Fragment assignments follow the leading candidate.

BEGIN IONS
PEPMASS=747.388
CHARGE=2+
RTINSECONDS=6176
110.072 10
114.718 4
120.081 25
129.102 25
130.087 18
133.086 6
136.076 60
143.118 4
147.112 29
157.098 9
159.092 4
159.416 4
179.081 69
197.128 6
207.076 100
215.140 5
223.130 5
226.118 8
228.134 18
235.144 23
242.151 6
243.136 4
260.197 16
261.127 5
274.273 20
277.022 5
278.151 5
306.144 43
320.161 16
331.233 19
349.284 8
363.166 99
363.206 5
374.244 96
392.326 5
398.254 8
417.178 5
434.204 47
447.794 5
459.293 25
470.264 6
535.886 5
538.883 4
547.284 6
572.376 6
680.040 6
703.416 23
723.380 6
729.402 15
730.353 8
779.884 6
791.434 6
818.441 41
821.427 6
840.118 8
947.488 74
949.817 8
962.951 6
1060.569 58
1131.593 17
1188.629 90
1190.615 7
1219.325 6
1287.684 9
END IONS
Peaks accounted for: y1-H2O = 129.102, y1-NH3 = 130.087, imm Y = 136.076, y1 = 147.112, internal VG = 157.098, a1 = 179.081, b1 = 207.076, internal LE-CO = 215.140, internal VGA = 228.134, internal LQ = 242.151, internal LE = 243.136, y2 = 260.197, a2 = 278.151, b2 = 306.144, y3 = 331.233, b3 = 363.166, b4 = 434.204, y4 = 459.293, b5 = 547.284, y5 = 572.376, y6 = 703.416, y7 = 818.441, y8 = 947.488, y9 = 1060.569, y11 = 1188.629, y12 = 1287.684
Best hit: (carb)-YVGALEDMLQALK (0.99)
Explained intensity: 70% | Backbone bonds with an ion: 12 of 12 | Protein: Vesicle transport protein USE1 (USE1, Q9NZ43) | Stretches of unproven order: none

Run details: This one is from Homo sapiens. Sample conditions: strain: U2OS; treatment: hydroxyurea; time: 2 h; extract: His10-SUMO-2 conjugate purification (denaturing). The sample was digested using trypsin. Fragmentation | HCD.